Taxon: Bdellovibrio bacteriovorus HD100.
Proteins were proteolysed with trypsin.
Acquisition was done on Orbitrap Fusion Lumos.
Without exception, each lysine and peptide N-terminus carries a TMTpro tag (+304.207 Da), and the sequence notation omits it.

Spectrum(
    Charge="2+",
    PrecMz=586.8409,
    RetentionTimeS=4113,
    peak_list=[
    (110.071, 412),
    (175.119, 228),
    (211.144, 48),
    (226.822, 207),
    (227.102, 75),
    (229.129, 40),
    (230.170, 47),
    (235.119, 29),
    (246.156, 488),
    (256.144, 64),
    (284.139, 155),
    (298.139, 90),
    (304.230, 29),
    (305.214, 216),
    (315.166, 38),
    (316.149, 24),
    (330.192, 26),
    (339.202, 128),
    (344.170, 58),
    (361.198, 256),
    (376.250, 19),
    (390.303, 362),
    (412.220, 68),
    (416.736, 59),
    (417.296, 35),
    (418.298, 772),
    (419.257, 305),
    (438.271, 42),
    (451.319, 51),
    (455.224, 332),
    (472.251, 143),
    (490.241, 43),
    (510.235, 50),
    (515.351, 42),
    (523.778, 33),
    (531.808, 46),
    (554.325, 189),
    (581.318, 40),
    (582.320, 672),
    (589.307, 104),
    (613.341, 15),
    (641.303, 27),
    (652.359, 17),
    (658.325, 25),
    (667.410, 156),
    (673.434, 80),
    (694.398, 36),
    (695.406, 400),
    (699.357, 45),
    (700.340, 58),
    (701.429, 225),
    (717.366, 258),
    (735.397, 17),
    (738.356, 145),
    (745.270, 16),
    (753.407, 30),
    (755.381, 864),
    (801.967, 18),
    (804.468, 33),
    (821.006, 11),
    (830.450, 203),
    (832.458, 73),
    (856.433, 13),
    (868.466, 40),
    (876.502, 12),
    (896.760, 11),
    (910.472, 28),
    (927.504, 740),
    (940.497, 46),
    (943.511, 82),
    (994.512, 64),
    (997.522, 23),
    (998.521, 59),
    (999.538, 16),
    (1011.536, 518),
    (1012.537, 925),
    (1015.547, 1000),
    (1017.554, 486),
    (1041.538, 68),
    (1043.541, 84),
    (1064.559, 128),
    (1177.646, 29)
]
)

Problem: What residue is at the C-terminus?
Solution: R, arginine.

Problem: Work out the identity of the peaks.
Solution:
- y1, 175.12
- y2-NH3, 229.13
- y2, 246.16
- internal PEA, 298.14
- tag ion, 305.21
- a1, 390.30
- b1, 418.30
- y4-NH3, 455.22
- y4, 472.25
- internal PWPE, 510.24
- b2, 515.35
- y5-NH3, 641.30
- y5, 658.33
- a3, 673.43
- b3, 701.43
- y6-NH3, 738.36
- y6, 755.38

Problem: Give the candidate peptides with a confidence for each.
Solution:
* IPWPEAR (fairly high, 95%)
Probable co-eluting peptide: NYIHPLQVEWR (3+, m/z 586.99): y2 361.20, y3 490.24, b2 582.32, y4 589.31, b3 695.41, y5 717.37, y6 830.45, b4 832.46, y7 927.50, y8 1064.56, y9 1177.65